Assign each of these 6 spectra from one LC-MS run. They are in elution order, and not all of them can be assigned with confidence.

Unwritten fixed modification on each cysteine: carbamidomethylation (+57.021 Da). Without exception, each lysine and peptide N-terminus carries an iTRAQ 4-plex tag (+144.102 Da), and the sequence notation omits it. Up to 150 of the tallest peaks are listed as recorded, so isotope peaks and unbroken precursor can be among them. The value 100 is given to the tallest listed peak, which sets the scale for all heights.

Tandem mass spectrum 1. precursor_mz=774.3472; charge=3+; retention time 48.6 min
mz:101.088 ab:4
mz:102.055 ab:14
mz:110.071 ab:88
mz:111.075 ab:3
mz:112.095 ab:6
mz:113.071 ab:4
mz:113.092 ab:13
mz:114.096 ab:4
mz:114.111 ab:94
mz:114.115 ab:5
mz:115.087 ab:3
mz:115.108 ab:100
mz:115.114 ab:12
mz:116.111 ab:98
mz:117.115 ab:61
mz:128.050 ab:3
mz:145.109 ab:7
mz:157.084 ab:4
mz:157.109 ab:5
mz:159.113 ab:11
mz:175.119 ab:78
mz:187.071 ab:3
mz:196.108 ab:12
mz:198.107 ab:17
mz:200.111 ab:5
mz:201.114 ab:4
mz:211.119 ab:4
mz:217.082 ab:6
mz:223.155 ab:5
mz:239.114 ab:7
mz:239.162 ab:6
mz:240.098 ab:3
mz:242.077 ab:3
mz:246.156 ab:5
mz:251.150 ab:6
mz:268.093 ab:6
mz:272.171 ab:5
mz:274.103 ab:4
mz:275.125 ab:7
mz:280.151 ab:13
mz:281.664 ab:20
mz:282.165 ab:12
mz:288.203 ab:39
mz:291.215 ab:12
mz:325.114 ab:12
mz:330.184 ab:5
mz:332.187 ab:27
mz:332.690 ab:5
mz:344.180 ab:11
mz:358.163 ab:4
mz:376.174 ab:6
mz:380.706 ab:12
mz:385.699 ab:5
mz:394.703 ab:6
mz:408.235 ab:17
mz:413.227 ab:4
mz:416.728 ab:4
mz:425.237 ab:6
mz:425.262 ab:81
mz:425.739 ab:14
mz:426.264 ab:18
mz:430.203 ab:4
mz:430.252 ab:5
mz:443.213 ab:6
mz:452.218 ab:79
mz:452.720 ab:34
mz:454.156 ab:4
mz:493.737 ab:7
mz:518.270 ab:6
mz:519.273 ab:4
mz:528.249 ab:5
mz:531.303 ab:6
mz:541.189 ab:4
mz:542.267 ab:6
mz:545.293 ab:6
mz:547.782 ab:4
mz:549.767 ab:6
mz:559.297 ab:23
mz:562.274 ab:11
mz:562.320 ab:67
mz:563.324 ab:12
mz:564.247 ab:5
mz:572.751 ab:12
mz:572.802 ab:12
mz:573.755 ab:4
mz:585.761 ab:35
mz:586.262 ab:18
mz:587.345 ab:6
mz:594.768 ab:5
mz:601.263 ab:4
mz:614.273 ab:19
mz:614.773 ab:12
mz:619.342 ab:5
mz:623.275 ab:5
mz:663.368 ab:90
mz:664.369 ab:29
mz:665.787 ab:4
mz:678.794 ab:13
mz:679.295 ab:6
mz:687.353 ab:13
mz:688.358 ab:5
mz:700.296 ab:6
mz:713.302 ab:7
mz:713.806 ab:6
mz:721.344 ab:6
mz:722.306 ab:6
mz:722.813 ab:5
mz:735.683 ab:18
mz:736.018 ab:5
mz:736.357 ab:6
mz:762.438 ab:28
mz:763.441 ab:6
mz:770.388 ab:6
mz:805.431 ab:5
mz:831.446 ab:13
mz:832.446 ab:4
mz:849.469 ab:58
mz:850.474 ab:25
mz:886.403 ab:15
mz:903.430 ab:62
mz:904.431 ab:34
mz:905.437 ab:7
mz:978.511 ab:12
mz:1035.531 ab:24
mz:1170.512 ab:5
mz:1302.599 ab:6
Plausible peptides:
1. REEQTDT[Phospho]SDGESVTHHIR (prob. 0.90)
2. REEQTDTS[Phospho]DGESVTHHIR (prob. 0.10)
Same sequence; the site is what is uncertain.
Calculated monoisotopic mass: 2320.0203 Da
Share of listed intensity explained: 77%
Protein's organism: Mus musculus
Assignments (top candidate): {"102.055": "Imm-E", "110.071": "Imm-H", "111.075": "Imm-H M+1", "114.111": "tag reporter", "114.115": "tag reporter", "115.108": "tag reporter", "115.114": "tag reporter", "116.111": "tag reporter", "117.115": "tag reporter", "145.109": "whole tag", "157.109": "y1-18", "175.119": "y1", "187.071": "internal GE", "211.119": "internal TH-28", "217.082": "internal TD", "223.155": "internal HI-28", "239.114": "internal TH", "251.150": "internal HI", "274.103": "internal GES", "275.125": "internal HH", "280.151": "b3^2+", "281.664": "y4^2+", "282.165": "y4^2+ M+1", "288.203": "y2", "332.187": "y5^2+", "332.690": "y5^2+ M+1", "344.180": "b4^2+", "358.163": "internal THH-18", "376.174": "internal THH", "385.699": "b5-18^2+", "394.703": "b5^2+", "408.235": "y3-17", "413.227": "b2-17", "416.728": "y7-17^2+", "425.237": "y7^2+", "425.262": "y3", "426.264": "y3 M+1", "430.252": "b2", "443.213": "b6-18^2+", "452.218": "b6^2+", "452.720": "b6^2+ M+1", "493.737": "b7-98^2+", "518.270": "y9^2+", "531.303": "a3", "542.267": "b3-17", "545.293": "y4-17", "559.297": "b3", "562.320": "y4", "563.324": "y4 M+1", "594.768": "b9-98^2+", "623.275": "b10-98^2+", "663.368": "y5", "664.369": "y5 M+1", "687.353": "b4", "688.358": "b4 M+1", "762.438": "y6", "763.441": "y6 M+1", "770.388": "b5-18", "849.469": "y7", "850.474": "y7 M+1", "886.403": "b6-17", "903.430": "b6", "904.431": "b6 M+1", "905.437": "b6 M+2", "978.511": "y8", "1035.531": "y9"}

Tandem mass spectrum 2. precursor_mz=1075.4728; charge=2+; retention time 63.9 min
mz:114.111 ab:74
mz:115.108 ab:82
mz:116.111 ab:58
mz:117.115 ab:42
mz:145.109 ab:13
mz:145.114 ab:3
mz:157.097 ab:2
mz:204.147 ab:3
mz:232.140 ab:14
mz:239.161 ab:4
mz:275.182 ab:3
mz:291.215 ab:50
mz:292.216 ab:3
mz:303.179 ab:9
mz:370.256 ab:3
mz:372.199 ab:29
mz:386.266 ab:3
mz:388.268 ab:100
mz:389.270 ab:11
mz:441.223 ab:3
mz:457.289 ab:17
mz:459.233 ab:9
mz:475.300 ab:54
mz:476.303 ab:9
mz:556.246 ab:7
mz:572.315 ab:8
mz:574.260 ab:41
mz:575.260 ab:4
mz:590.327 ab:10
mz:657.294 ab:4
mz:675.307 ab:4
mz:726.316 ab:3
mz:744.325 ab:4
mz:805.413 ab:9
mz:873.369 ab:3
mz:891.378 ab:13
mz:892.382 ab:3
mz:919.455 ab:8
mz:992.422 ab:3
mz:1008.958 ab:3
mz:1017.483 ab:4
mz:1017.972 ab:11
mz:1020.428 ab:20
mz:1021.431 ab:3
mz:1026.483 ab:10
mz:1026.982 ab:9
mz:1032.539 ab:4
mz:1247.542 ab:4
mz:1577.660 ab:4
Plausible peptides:
1. SAS[Phospho]SDTSEELNSQDSPK (prob. 0.80)
2. SASS[Phospho]DTSEELNSQDSPK (prob. 0.15)
Same sequence; the site is what is uncertain.
Protein's organism: Mus musculus
Assignments (top candidate): {"114.111": "tag reporter", "115.108": "tag reporter", "116.111": "tag reporter", "117.115": "tag reporter", "145.109": "whole tag", "204.147": "a1", "232.140": "b1", "275.182": "a2", "291.215": "y1", "292.216": "y1 M+1", "303.179": "b2", "370.256": "y2-18", "372.199": "b3-98", "388.268": "y2", "389.270": "y2 M+1", "457.289": "y3-18", "459.233": "b4-98", "475.300": "y3", "476.303": "y3 M+1", "572.315": "y4-18", "574.260": "b5-98", "575.260": "b5-98 M+1", "590.327": "y4", "675.307": "b6-98", "805.413": "y6", "891.378": "b8-98", "892.382": "b8-98 M+1", "919.455": "y7", "1020.428": "b9-98", "1021.431": "b9-98 M+1", "1026.483": "parent-98^2+", "1026.982": "parent-98^2+ M+1", "1032.539": "y8", "1247.542": "b11-98", "1577.660": "b14-98"}

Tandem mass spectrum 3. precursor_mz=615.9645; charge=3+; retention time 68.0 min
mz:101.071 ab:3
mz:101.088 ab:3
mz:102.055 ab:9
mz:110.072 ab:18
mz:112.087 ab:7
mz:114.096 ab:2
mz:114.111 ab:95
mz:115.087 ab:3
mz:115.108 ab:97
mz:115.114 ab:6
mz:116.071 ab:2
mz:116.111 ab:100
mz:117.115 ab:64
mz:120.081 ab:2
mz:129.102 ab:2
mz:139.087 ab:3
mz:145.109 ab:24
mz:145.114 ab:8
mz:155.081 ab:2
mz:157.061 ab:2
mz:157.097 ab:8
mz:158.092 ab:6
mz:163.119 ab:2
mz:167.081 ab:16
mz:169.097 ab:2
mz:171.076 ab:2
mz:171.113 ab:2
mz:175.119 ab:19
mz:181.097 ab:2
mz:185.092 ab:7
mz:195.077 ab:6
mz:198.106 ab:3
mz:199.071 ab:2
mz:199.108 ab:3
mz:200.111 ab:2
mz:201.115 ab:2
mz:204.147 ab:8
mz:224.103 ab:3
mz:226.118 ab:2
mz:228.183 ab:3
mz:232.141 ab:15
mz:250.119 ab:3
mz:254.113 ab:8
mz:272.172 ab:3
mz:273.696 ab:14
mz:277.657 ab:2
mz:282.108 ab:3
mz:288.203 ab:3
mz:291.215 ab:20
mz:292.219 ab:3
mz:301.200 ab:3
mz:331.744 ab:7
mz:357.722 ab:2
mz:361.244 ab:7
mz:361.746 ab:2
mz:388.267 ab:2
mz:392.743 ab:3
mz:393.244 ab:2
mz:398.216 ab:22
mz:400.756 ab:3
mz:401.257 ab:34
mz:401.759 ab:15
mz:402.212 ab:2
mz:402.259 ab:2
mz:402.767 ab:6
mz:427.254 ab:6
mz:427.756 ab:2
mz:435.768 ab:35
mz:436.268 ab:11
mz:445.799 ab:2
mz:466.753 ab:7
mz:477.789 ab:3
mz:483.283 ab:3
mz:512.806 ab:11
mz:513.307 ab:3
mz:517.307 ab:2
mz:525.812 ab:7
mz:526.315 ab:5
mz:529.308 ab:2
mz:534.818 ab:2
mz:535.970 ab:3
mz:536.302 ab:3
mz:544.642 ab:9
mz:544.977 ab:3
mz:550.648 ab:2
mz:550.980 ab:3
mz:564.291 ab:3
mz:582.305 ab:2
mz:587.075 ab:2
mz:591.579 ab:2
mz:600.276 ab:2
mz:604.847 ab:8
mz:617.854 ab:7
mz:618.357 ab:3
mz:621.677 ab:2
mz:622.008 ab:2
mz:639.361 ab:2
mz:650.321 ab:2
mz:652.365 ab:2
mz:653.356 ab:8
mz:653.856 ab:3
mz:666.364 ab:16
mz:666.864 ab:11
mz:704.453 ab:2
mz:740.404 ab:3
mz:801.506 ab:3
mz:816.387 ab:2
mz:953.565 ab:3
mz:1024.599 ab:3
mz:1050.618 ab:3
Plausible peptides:
1. SPS[Phospho]PSPTS[Phospho]PGSLRK (prob. 0.70)
2. SPSPS[Phospho]PTS[Phospho]PGSLRK (prob. 0.25)
Same sequence; the site is what is uncertain.
Protein's organism: Mus musculus
Assignments (top candidate): {"112.087": "Imm-R-17", "114.111": "tag reporter", "115.108": "tag reporter", "115.114": "tag reporter", "116.111": "tag reporter", "117.115": "tag reporter", "145.109": "whole tag", "204.147": "a1", "232.141": "b1", "291.215": "y1", "292.219": "y1 M+1", "301.200": "a2", "392.743": "y6-17^2+", "393.244": "y6-17^2+ M+1", "398.216": "b3-98", "401.257": "y6^2+", "401.759": "y6^2+ M+1", "402.259": "y6^2+ M+2", "435.768": "y7-98^2+", "436.268": "y7-98^2+ M+1", "534.818": "y9-98^2+", "582.305": "b5-98", "704.453": "y5", "801.506": "y6"}

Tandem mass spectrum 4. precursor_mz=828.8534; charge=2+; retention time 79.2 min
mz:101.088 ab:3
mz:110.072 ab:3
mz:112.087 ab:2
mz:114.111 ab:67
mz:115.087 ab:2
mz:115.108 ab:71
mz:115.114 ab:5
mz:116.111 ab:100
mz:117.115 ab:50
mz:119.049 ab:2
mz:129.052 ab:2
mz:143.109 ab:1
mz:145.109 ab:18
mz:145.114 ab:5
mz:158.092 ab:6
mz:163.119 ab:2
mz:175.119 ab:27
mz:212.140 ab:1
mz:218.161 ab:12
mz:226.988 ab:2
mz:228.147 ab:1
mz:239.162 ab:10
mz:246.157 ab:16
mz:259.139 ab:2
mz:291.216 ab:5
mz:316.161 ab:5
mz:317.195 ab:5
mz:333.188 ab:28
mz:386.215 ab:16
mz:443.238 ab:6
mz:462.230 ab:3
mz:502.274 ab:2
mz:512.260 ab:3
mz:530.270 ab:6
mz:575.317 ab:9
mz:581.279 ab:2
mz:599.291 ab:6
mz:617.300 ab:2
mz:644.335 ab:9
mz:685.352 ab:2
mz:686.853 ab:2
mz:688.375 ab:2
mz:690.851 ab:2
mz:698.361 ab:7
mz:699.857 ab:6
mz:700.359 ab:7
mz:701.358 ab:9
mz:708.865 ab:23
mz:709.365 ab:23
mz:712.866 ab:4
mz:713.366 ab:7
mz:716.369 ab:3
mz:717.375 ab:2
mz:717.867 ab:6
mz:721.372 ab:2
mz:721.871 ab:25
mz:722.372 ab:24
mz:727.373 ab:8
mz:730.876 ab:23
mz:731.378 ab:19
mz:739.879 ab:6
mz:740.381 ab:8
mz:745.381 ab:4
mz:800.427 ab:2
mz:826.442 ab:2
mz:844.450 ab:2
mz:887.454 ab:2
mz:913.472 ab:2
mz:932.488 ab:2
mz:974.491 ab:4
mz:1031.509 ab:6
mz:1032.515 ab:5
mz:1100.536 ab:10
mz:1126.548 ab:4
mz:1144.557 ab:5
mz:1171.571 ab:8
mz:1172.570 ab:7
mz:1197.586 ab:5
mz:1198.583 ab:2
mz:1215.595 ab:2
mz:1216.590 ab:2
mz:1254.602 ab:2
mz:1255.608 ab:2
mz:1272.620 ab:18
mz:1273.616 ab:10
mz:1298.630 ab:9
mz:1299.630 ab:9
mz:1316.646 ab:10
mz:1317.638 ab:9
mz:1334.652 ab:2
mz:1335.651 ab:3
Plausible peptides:
1. TAS[Phospho]GSSVTS[Phospho]LEGTR (prob. 0.90)
2. TASGS[Phospho]SVTS[Phospho]LEGTR (prob. 0.05)
Same sequence; the site is what is uncertain.
Calculated monoisotopic mass: 1655.6927 Da
Share of listed intensity explained: 54%
Protein's organism: Mus musculus
Assignments (top candidate): {"112.087": "Imm-R-17", "114.111": "tag reporter", "115.108": "tag reporter", "115.114": "tag reporter", "116.111": "tag reporter", "117.115": "tag reporter", "145.109": "whole tag", "158.092": "y1-17", "175.119": "y1", "218.161": "a1", "246.157": "b1", "259.139": "y2-17", "316.161": "y3-17", "317.195": "b2", "333.188": "y3", "386.215": "b3-98", "443.238": "b4-98", "462.230": "y4", "530.270": "b5-98", "575.317": "y5", "617.300": "b6-98", "644.335": "y6-98", "716.369": "b7-98", "717.375": "b7-98 M+1", "745.381": "y7-98", "844.450": "y8-98"}

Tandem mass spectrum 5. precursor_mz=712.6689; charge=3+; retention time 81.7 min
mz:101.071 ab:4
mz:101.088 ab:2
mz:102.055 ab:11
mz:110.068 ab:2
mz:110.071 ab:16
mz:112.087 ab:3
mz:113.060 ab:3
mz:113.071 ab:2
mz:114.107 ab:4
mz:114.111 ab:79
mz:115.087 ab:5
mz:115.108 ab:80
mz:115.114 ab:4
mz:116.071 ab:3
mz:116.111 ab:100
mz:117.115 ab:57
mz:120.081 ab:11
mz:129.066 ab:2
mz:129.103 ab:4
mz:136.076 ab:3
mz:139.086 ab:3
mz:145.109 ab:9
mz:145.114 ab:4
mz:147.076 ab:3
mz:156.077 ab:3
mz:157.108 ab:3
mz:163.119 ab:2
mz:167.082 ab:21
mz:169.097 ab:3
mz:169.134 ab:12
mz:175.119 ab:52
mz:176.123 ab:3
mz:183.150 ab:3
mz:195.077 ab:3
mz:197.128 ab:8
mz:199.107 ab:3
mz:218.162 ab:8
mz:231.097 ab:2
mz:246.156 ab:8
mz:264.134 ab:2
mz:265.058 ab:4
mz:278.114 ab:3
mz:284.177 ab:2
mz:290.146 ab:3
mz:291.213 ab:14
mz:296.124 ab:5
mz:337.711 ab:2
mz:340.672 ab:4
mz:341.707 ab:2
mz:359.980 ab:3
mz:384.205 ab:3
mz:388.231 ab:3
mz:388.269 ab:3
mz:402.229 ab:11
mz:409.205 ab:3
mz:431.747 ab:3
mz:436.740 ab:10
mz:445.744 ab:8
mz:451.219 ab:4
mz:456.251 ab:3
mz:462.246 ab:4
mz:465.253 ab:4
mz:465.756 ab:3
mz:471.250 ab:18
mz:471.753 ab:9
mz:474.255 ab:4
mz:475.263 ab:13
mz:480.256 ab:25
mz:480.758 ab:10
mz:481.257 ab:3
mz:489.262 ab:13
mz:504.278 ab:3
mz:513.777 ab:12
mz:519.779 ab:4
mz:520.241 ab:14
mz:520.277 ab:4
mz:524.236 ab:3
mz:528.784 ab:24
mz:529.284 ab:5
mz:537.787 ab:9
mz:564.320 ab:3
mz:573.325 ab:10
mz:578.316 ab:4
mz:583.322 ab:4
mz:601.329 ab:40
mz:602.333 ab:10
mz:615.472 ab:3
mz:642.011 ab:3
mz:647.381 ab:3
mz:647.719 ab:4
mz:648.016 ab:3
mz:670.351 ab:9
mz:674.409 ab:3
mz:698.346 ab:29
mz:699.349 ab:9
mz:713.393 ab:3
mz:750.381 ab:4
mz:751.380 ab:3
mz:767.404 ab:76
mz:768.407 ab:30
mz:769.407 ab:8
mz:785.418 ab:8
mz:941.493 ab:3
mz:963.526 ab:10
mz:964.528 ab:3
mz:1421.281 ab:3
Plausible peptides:
1. TS[Phospho]SKESSPVPS[Phospho]PTLDR (prob. 0.65)
2. TSS[Phospho]KESSPVPS[Phospho]PTLDR (prob. 0.30)
Same sequence; the site is what is uncertain.
Protein's organism: Mus musculus
Assignments (top candidate): {"102.055": "Imm-E", "112.087": "Imm-R-17", "114.107": "tag reporter", "114.111": "tag reporter", "115.108": "tag reporter", "115.114": "tag reporter", "116.111": "tag reporter", "117.115": "tag reporter", "145.109": "whole tag", "157.108": "y1-18", "175.119": "y1", "176.123": "y1 M+1", "218.162": "a1", "246.156": "b1", "290.146": "y2", "337.711": "b4-98^2+", "384.205": "y7-98^2+", "402.229": "b5-98^2+", "445.744": "b6-98^2+", "451.219": "b5^2+", "489.262": "b7-98^2+", "504.278": "y4", "537.787": "b8-98^2+", "583.322": "y5-18", "601.329": "y5", "602.333": "y5 M+1", "670.351": "y6-98", "674.409": "b4-98", "767.404": "y7-98", "768.407": "y7-98 M+1", "769.407": "y7-98 M+2", "963.526": "y9-98", "964.528": "y9-98 M+1"}

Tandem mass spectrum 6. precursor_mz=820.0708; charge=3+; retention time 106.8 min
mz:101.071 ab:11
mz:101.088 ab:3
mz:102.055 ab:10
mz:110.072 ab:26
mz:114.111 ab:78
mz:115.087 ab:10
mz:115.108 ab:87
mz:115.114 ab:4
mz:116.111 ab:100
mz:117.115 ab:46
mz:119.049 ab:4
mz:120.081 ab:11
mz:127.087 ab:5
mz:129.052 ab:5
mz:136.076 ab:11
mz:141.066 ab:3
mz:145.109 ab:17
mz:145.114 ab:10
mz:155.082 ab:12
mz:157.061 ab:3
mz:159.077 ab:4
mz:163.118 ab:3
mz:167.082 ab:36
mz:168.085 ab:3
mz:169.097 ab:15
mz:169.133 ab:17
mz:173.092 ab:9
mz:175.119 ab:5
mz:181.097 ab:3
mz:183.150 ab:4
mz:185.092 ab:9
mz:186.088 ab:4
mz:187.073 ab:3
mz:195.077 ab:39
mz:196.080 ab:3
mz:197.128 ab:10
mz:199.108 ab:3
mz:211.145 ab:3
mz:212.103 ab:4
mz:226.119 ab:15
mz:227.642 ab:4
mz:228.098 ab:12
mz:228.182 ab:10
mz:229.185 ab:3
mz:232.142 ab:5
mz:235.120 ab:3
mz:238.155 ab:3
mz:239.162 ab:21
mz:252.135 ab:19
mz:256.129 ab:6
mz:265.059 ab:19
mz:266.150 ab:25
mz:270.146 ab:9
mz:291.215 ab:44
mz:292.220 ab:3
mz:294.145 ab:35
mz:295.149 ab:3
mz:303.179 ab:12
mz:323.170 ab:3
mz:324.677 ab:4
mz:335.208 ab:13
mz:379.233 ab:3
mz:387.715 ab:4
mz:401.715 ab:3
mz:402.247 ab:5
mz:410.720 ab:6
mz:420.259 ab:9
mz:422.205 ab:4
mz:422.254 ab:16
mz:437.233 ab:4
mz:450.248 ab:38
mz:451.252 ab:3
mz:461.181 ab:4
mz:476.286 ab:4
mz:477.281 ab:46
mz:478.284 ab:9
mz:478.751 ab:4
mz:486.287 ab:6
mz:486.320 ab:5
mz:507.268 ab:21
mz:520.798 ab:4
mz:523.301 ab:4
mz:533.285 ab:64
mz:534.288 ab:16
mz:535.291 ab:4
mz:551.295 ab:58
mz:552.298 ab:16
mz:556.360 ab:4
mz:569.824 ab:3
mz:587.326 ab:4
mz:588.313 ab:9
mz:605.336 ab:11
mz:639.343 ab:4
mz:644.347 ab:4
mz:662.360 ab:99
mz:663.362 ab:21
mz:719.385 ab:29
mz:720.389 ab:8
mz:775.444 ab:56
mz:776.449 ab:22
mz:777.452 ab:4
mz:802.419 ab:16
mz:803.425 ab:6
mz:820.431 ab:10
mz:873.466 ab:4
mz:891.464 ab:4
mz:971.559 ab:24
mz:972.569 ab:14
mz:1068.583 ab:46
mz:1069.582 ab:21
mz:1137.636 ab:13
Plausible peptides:
1. SAFTPATATGSSPS[Phospho]PVLGQGEK (prob. 0.65)
2. SAFTPATATGSS[Phospho]PSPVLGQGEK (prob. 0.10)
3. SAFTPATAT[Phospho]GSSPSPVLGQGEK (prob. 0.05)
Same sequence; the site is what is uncertain.
Assignments (top candidate): {"101.071": "Imm-Q", "102.055": "Imm-E", "114.111": "tag reporter", "115.108": "tag reporter", "115.114": "tag reporter", "116.111": "tag reporter", "117.115": "tag reporter", "120.081": "Imm-F", "141.066": "internal TG-18", "145.109": "whole tag", "155.082": "internal AT-18", "159.077": "internal TG", "167.082": "internal SP-18", "168.085": "internal SP-18 M+1", "169.097": "internal PA", "169.133": "internal PV-28", "173.092": "internal AT", "181.097": "internal TP-18", "185.092": "internal SP", "186.088": "internal GQ", "187.073": "internal GE", "197.128": "internal PV", "199.108": "internal TP", "232.142": "b1", "252.135": "internal TPA-18", "265.059": "internal PS[Phospho]", "270.146": "internal TPA", "291.215": "y1", "292.220": "y1 M+1", "303.179": "b2", "323.170": "y5-17^2+", "402.247": "y2-18", "420.259": "y2", "422.254": "a3", "450.248": "b3", "451.252": "b3 M+1", "461.181": "internal PS[Phospho]PV", "477.281": "y3", "478.284": "y3 M+1", "486.287": "y8^2+", "520.798": "y9-98^2+", "523.301": "a4", "533.285": "b4-18", "534.288": "b4-18 M+1", "535.291": "b4-18 M+2", "551.295": "b4", "552.298": "b4 M+1", "587.326": "y4-18", "588.313": "y4-17", "605.336": "y4", "644.347": "y5-18", "662.360": "y5", "663.362": "y5 M+1", "719.385": "b6", "720.389": "b6 M+1", "775.444": "y6", "776.449": "y6 M+1", "777.452": "y6 M+2", "802.419": "b7-18", "803.425": "b7-18 M+1", "873.466": "b8-18", "891.464": "b8", "971.559": "y8", "972.569": "y8 M+1", "1137.636": "y10-98"}

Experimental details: Sample origin: Mus musculus. Sample conditions: material: primary astrocytes; extract: singly phosphorylated peptides; fraction: 2. For digestion, trypsin was used. The peptides were measured on Q Exactive.